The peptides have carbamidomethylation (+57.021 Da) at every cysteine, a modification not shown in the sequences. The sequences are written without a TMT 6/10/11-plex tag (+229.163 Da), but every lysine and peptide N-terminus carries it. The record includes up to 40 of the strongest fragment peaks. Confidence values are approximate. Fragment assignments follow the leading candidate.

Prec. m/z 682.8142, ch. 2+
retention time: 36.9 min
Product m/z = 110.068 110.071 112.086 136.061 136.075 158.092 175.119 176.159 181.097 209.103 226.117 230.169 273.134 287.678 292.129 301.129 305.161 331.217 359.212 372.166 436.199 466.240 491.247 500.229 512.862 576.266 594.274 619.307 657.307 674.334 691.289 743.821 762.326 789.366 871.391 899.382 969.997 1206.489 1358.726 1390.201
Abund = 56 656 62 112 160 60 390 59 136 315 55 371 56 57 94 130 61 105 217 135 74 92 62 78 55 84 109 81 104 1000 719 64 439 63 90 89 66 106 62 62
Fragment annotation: 175.12 = y1 +R, 466.24 = y3 +YQ, 674.33 = y5 +AH, 789.37 = y6 +N(deam), 359.21 = b1 +E, 576.27 = b3 +CG, 691.29 = b4 +N(deam), 762.33 = b5 +A, 899.38 = b6 +H, 158.09 = y1-17, 657.31 = y5-17, 331.22 = a1, 491.25 = a2, 871.39 = a6, 209.10 = int. AH, 273.13 = int. HY-28, 292.13 = int. YQ, 301.13 = int. HY, 372.17 = int. AHY, 110.07 = imm(H), 112.09 = imm(R-17), 136.08 = imm(Y), 230.17 = tag ion
Peptide candidates:
* ECGN(deam)AHYQR (0.99)
Modified residues: deamidation on N4
Molecular formula: C53[13C]4H86N17[15N]O19S
Precursor error: -0.2 ppm
Share of listed intensity explained: 81%
Source protein: Peptidyl-prolyl cis-trans isomerase FKBP8 (FKBP8, Q14318)
Position in protein: 226-234
Organism: Homo sapiens

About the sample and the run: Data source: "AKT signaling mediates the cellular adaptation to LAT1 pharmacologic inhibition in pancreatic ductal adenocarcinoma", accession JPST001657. The sample was sourced from Homo sapiens. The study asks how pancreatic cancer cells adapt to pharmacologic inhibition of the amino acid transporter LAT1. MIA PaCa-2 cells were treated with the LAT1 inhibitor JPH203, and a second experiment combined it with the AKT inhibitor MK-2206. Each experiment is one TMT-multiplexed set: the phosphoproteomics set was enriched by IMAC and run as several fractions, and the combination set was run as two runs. Sample details: strain: MIA PaCa-2; material: cells. Digestion of the proteins employed trypsin. These spectra were measured on Q Exactive.